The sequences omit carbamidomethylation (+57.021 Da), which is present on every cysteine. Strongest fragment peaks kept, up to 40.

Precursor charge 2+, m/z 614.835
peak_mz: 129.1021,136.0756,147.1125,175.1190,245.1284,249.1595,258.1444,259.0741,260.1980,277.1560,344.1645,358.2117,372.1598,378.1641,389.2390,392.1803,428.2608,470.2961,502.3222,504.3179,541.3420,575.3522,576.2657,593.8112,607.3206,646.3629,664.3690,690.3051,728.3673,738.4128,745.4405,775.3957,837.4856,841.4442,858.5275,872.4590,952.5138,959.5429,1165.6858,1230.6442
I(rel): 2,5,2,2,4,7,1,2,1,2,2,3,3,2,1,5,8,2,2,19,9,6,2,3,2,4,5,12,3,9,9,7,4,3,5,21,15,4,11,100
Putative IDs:
1. LYDVYAPFIK - very high, 99%
Modifications: none
Elemental formula: C62H89N11O15
Calculated monoisotopic mass: 1227.6540 Da
Cleavages seen: 7 of 9
Observed mass: 1227.655 Da
Residues the ladder does not order: L1-Y2, P7-F8
Fragment ions: 129.1021 = y1-H2O, 136.0756 = imm Y, 147.1125 = y1, 249.1595 = a2, 260.1980 = y2, 277.1560 = b2, 358.2117 = PFI internal, 378.1641 = YDV internal, 392.1803 = b3, 504.3179 = y4, 575.3522 = y5, 738.4128 = y6, 837.4856 = y7, 952.5138 = y8

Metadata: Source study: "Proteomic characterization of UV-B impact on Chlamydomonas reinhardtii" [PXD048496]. The sample was obtained from Chlamydomonas reinhardtii. Sample conditions: material: cells, membrane-enriched pellet; treatment: UV-B; time: 16 h; medium: High Salt Medium. Digested with trypsin. Acquired on Q Exactive HF.